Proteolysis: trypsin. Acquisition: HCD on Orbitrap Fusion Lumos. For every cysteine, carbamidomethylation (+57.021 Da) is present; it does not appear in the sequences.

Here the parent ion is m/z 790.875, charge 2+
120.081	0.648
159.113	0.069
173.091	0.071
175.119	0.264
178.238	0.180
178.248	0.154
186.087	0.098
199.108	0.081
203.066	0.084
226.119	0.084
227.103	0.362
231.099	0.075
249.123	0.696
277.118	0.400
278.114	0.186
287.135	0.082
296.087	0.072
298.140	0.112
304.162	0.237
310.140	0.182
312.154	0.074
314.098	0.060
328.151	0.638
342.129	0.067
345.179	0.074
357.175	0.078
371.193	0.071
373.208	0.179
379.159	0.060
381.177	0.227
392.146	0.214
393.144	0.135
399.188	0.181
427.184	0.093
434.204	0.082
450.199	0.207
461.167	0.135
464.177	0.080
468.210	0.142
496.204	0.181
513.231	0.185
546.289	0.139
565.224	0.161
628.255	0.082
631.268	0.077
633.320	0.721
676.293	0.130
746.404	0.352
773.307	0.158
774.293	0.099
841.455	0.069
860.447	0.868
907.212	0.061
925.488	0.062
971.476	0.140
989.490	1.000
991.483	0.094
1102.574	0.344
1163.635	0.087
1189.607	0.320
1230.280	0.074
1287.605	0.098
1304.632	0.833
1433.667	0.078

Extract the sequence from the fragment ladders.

The precursor's neutral mass is 1579.735 Da, given m/z 790.875 and charge 2+.

Reading the y ions from the C-terminus, with water plus a proton (19.018) as the start:
y1 175.119: +156.101 = R
y2 304.162: +129.043 = E
y4 546.289: +242.127 = a gap, perhaps E + L/I, or K + N
y5 633.320: +87.031 = S
y6 746.404: +113.084 = L/I
y7 860.447: +114.043 = N
y8 989.490: +129.043 = E
y9 1102.574: +113.084 = L/I
y10 1189.607: +87.033 = S
y11 1304.632: +115.025 = D
y12 1433.667: +129.035 = E
Step from the last y ion to MH+: 147.08 = F

We read the b series from the N-terminus, starting from a proton (1.007):
b2 277.118: +276.111 = a gap, perhaps E + F
b3 392.146: +115.028 = D

Partial sequence: FEDSLENLS[242.127 Da]ER. Any L could be I.

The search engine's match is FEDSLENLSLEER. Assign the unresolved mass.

242.127 Da is LE, whose residues add up to 242.127.
Peptide mass: 1579.737 Da (calculated).

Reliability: firm
Matched peaks: imm(F) 120.081 | y1 175.119 | internal DS 203.066 | a2 249.123 | b2 277.118 | y2-NH3 287.135 | y2 304.162 | internal LEN 357.175 | b3 392.146 | b4-H2O 461.167 | y4 546.289 | y5 633.320 | y6 746.404 | y7 860.447 | y8-H2O 971.476 | y8 989.490 | y9 1102.574 | y10 1189.607 | y11-NH3 1287.605 | y11 1304.632 | y12 1433.667